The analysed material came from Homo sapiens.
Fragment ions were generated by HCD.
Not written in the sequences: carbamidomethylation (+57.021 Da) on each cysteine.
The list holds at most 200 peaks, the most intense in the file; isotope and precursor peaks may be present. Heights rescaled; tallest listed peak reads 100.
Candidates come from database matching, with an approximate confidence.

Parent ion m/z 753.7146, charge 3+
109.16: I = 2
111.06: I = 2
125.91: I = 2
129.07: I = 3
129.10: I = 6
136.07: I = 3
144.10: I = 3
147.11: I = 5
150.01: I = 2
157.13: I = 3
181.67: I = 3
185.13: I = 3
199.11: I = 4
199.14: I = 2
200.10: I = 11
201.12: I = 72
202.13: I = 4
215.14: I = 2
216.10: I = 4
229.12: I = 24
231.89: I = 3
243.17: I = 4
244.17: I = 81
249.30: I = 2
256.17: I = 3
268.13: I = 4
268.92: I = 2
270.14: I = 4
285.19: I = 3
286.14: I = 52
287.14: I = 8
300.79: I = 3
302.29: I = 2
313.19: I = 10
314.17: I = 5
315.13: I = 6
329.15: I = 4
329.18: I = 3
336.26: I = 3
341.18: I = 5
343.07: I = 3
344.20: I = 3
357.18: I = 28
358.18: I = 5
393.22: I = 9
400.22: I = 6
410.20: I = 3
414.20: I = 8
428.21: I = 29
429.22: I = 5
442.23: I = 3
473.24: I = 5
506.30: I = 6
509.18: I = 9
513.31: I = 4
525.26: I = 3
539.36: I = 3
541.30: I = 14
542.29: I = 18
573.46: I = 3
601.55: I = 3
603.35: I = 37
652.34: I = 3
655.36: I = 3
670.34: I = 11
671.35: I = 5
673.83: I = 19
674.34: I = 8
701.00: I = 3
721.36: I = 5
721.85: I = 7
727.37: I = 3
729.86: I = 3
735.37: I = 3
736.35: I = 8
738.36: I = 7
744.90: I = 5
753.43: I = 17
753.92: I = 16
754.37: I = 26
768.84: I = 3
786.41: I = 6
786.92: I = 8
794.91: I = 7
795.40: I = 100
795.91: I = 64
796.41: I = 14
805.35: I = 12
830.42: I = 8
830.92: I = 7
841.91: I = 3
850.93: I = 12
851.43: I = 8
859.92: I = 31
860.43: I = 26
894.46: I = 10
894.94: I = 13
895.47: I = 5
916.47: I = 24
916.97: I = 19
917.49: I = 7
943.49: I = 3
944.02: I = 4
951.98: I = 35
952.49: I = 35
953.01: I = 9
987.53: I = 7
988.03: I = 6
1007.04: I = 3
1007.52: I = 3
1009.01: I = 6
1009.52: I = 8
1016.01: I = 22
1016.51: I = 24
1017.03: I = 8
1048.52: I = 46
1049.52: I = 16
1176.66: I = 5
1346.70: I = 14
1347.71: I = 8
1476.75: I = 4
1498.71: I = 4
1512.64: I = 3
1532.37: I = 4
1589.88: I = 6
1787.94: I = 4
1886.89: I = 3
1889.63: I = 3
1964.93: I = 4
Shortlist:
1) DLGAALEPTSQKPGVGAGHGGDPK: 99%
Chemical formula: C96H155N29O34
Explained intensity: 67%
Cleavages seen: 11 of 23
Protein match: Immortalization up-regulated protein (IMUP, Q9GZP8)
Protein's organism: Homo sapiens
Order not fixed by the main ion series: D1-L2, P8-K12, P13-G16, A17-H19, G20-D22
Identified fragments: 147.11 = y1, 244.17 = y2, 473.24 = y5, 738.36 = y8, 1048.52 = y12, 795.40 = y17(2+), 859.92 = y18(2+), 916.47 = y19(2+), 951.98 = y20(2+), 1016.01 = y22(2+), 229.12 = b2, 286.14 = b3, 357.18 = b4, 428.21 = b5, 541.30 = b6, 670.34 = b7, 129.10 = y1-H2O, 341.18 = y3-H2O, 786.41 = y17-H2O(2+), 850.93 = y18-H2O(2+), 943.49 = y20-NH3(2+), 268.13 = b3-H2O, 410.20 = b5-H2O, 652.34 = b7-H2O, 201.12 = a2, 329.18 = a4, 400.22 = a5, 129.07 = int. GA, 157.13 = int. AL-CO, 185.13 = int. AL, 199.11 = int. PT, 200.10 = int. GAA, 216.10 = int. SQ, 256.17 = int. AAL, 313.19 = int. LGAA, 314.17 = int. ALE, 414.20 = int. PTSQ, 542.29 = int. PTSQK, 202.13 = a2 iso1, 287.14 = b3 iso1, 358.18 = b4 iso1, 429.22 = b5 iso1, 786.92 = y17-H2O(2+) iso1, 795.91 = y17(2+) iso1, 796.41 = y17(2+) iso2, 851.43 = y18-H2O(2+) iso1, 860.43 = y18(2+) iso1, 916.97 = y19(2+) iso1, 952.49 = y20(2+) iso1, 1016.51 = y22(2+) iso1, 1049.52 = y12 iso1